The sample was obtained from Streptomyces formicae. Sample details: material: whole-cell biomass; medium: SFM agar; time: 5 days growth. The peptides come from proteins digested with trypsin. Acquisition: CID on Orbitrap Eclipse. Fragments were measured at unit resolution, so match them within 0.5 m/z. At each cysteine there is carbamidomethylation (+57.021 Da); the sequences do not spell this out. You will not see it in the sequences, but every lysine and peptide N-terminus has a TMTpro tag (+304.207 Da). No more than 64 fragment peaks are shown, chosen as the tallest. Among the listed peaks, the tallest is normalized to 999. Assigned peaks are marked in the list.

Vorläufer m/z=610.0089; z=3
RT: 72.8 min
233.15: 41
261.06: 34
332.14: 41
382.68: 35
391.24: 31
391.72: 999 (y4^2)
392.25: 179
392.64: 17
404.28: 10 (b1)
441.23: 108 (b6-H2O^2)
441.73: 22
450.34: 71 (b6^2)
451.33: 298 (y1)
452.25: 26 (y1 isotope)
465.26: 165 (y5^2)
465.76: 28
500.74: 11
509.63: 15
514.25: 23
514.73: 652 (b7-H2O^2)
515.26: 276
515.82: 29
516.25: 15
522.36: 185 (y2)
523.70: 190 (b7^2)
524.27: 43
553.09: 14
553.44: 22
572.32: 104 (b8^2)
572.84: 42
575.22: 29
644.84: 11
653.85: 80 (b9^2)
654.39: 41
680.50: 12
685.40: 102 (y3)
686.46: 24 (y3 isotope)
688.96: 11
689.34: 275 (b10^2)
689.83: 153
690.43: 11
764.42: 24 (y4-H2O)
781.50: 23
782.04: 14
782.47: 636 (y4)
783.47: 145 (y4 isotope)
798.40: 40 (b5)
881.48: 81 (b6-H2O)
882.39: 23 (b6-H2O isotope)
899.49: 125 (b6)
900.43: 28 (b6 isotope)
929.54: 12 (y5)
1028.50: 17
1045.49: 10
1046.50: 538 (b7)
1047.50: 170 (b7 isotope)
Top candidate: VSSGYTFPYAK (0.99)
Mods: only the fixed ones | Theoretical neutral mass: 1827.0064 Da | Explained intensity: 80% | Backbone bonds with an ion: 7 of 10 | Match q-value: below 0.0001 | Protein's organism: Streptomyces formicae